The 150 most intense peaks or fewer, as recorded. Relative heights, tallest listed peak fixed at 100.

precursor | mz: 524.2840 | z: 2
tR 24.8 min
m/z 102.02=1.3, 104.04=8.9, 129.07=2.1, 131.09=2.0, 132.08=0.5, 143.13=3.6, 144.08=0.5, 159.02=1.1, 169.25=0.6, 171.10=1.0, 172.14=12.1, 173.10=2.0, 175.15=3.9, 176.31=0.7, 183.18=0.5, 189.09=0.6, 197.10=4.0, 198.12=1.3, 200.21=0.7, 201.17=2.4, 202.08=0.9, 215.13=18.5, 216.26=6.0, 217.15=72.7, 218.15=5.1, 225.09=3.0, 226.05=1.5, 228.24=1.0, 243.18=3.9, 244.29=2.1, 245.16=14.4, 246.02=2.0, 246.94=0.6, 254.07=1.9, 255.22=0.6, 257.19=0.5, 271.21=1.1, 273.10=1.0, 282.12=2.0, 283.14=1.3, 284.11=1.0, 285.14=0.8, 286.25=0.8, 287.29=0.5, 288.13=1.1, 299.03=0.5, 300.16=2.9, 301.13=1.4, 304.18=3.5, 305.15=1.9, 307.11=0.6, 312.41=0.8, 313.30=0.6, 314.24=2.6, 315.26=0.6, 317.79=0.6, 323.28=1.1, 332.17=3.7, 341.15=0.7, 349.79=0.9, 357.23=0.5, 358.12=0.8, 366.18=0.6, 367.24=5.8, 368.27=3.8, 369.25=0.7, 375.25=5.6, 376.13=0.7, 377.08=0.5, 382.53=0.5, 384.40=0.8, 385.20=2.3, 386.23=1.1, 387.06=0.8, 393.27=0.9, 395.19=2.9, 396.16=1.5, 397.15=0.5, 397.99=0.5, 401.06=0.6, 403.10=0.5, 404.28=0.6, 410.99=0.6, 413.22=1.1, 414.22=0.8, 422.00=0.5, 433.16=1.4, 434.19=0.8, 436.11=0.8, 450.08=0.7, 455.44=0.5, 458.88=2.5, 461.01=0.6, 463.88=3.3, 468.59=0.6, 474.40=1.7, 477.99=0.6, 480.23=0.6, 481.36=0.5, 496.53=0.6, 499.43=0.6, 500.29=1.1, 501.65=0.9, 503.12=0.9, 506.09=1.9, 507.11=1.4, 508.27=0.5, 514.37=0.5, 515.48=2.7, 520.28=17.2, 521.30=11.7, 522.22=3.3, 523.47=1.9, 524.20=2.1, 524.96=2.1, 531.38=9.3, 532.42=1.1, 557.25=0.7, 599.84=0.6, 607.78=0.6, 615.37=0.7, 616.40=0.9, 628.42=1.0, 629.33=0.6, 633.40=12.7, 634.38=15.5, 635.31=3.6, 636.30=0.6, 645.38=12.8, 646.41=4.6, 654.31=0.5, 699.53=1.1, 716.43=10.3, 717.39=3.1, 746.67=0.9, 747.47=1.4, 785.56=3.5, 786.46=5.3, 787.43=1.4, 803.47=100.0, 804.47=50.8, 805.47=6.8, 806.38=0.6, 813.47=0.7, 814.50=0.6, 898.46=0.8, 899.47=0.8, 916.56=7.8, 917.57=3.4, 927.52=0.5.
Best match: MISANGVSLR - high, 99%
PTMs: none | Molecular formula: C43H78N14O14S | Theoretical neutral mass: 1046.5543 Da | Precursor mass error: -0.8 ppm | Bond coverage: 6 of 9 | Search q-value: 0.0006 | Species: Ruminiclostridium cellulolyticum
Fragment assignments: 175.15 -> y(1); 217.15 -> a(2); 245.16 -> b(2); 304.18 -> a(3); 332.17 -> b(3); 385.20 -> b(4)-H2O; 458.88 -> y(9)^2; 515.48 -> p-H2O^2; 531.38 -> y(5); 532.42 -> y(5) 13C; 645.38 -> y(6); 646.41 -> y(6) 13C; 716.43 -> y(7); 717.39 -> y(7) 13C; 786.46 -> y(8)-NH3; 787.43 -> y(8)-NH3 13C; 803.47 -> y(8); 804.47 -> y(8) 13C; 916.56 -> y(9); 917.57 -> y(9) 13C

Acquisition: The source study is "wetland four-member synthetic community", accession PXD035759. Recorded for this sample: organism: Ruminiclostridium cellulolyticum + Desulfovibrio vulgaris + Methanospirillum hungatei + Methanosaeta concilii; strain: H10 + Hildenborough + JF-1 + GP6; material: cells (quad-culture cell pellet); medium: modified VM medium with 10 g/L cellulose. Digestion: trypsin. Instrument: LTQ Orbitrap Elite (fragmentation by HCD). Low-resolution MS/MS; allow 0.5 m/z on fragment masses.